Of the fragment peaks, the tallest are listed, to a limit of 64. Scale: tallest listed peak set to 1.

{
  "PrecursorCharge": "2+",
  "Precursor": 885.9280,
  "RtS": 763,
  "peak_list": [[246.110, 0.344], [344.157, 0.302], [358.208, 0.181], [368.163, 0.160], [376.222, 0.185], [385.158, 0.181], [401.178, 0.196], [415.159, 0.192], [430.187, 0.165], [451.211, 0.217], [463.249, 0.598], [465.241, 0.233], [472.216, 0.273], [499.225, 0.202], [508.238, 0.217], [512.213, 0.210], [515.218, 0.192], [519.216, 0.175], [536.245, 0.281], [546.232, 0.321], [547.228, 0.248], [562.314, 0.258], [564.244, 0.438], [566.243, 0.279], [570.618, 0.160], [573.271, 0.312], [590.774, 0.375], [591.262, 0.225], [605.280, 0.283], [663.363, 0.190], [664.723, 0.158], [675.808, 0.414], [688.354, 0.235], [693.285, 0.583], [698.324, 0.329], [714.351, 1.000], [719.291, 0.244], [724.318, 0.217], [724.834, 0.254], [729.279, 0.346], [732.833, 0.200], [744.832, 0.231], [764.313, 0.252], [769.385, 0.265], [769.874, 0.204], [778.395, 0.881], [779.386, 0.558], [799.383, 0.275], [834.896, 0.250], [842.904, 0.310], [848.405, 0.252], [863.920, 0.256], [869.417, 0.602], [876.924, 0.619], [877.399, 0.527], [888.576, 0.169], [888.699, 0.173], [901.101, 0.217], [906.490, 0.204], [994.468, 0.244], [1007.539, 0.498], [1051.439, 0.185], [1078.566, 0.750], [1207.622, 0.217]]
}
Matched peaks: 376.222 is y4+, 463.249 is y5+, 562.314 is y6+, 663.363 is y7+, 778.395 is y8+, 906.490 is y9+, 1007.539 is y10+, 1078.566 is y11+, 1207.622 is y12+, 714.351 is y14++, 344.157 is b3+, 401.178 is b4+, 564.244 is b5+, 693.285 is b6+, 764.313 is b7+, 605.280 is b11++, 698.324 is b13++, 358.208 is y4-H2O+, 769.385 is y15-H2O++, 769.874 is y15-NH3++, 546.232 is b5-H2O+, 732.833 is b14-H2O++, 536.245 is a5+, 876.924 is precursor-H2O++, 877.399 is precursor-NH3++, 246.110 is internal-SSA
Proposed peptides:
1. SQQGYEATKDTVSSAAK | near certain
Modifications: none
Calculated monoisotopic mass: 1769.8432 Da
Error: -1.0 ppm
Share of listed intensity explained: 51%
Species: Cicer arietinum

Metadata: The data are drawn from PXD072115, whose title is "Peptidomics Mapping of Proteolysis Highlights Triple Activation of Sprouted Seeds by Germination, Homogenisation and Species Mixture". Endogenous peptides loaded on EvoTips; EvoSep One 30 samples-per-day method on a C18 Endurance column (15 cm), 44 min gradient; timsTOF Pro positive mode with TIMS and PASEF data-dependent acquisition, m/z 100-1700. Note that the instrument was timsTOF Pro.